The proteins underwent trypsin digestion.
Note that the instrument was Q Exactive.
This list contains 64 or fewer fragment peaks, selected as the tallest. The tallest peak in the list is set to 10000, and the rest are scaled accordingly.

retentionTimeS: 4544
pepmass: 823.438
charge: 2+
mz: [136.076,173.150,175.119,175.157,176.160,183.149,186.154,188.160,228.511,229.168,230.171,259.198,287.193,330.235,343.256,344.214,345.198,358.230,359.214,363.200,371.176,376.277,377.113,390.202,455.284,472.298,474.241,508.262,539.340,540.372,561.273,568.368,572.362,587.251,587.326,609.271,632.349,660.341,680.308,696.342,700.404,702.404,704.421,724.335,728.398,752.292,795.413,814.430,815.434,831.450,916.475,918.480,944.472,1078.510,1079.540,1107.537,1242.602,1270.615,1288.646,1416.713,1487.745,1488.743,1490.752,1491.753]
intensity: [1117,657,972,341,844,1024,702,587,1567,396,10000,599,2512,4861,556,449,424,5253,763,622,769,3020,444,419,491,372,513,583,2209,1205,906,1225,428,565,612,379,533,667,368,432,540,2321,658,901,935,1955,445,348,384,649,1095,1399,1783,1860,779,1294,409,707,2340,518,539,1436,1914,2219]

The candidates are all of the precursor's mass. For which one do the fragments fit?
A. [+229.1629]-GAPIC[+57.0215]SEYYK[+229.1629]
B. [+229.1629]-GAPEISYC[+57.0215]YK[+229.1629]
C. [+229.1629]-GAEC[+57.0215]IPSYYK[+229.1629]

Select A ([+229.1629]-GAPIC[+57.0215]SEYYK[+229.1629]).

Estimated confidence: very strong, 99%
Annotated peaks: imm(Y) at 136.076, whole tag at 230.171, a1 at 259.198, b1 at 287.193, a2 at 330.235, b2 at 358.230, internal-PIC[+57.0215] at 371.176, y1 at 376.277, internal-C[+57.0215]SE at 377.113, b3 at 455.284, y2 at 539.340, a4 at 540.372, b4 at 568.368, internal-PIC[+57.0215]SE at 587.251, a5 at 700.404, y3 at 702.404, b5 at 728.398, precursor-H2O²⁺ at 814.430, b6 at 815.434, y4 at 831.450, a7 at 916.475, y5 at 918.480, b7 at 944.472, y6 at 1078.510, a8 at 1079.540, b8 at 1107.537, y8 at 1288.646